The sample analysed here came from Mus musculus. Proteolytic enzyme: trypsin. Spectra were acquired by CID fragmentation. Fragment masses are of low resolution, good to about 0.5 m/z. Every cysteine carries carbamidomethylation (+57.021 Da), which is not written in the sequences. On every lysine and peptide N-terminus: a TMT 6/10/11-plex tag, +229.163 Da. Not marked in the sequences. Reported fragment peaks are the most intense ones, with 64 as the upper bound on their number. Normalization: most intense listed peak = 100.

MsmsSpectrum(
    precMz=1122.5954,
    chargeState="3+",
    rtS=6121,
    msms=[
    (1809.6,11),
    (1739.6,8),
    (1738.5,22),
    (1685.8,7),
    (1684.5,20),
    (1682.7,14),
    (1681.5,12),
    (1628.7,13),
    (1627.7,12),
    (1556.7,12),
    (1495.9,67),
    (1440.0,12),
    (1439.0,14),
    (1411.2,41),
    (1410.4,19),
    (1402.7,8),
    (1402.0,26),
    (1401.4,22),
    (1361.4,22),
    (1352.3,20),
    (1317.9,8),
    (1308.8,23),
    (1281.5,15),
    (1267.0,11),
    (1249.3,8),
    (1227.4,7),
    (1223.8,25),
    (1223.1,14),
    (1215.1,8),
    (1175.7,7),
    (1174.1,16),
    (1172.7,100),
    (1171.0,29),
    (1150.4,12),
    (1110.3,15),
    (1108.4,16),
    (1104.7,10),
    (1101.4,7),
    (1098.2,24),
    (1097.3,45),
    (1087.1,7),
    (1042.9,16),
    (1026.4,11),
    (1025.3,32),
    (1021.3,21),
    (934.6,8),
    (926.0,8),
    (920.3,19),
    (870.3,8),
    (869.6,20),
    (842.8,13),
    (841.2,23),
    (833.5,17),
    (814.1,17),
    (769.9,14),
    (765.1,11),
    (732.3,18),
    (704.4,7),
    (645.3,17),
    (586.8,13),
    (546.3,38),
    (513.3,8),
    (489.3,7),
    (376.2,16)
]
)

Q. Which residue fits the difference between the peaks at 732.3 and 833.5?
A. Gap: 101.2 | Match: threonine (T) | Residue mass: 101.0

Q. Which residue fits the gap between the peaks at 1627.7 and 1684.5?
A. Difference 56.8, in line with glycine (G) (residue mass 57.0).

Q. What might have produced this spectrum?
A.
* HGDLLFLFPSSLAGPSSEMETSTSVGLK [confident, 99%]

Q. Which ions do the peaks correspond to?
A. y1 at 376.2; y2 at 489.3; b7^2 at 513.3; y3 at 546.3; b8^2 at 586.8; y4 at 645.3; y5 at 732.3; b5 at 765.1; b13^2 at 814.1; y6 at 833.5; y14^2 at 841.2; b14^2 at 842.8; y15^2 at 869.6; y7 at 920.3; b16-18^2 at 926.0; b16^2 at 934.6; y8 at 1021.3; b7 at 1025.3; b7 isotope at 1026.4; b18^2 at 1042.9; y20^2 at 1097.3; b19^2 at 1108.4; y9 at 1150.4; y21^2 at 1171.0; b20^2 or b8 at 1172.7; b21^2 at 1223.8; y22^2 at 1227.4; b22^2 at 1267.0; y10 at 1281.5; b23^2 at 1317.9; b24^2 at 1361.4; b25^2 at 1411.2; b26^2 at 1439.0; b27^2 at 1495.9; b12 at 1556.7; b13 at 1627.7; b13 isotope at 1628.7; y14 at 1681.5; y14 isotope at 1682.7; b14 at 1684.5; y15 at 1738.5; y15 isotope at 1739.6; y16 at 1809.6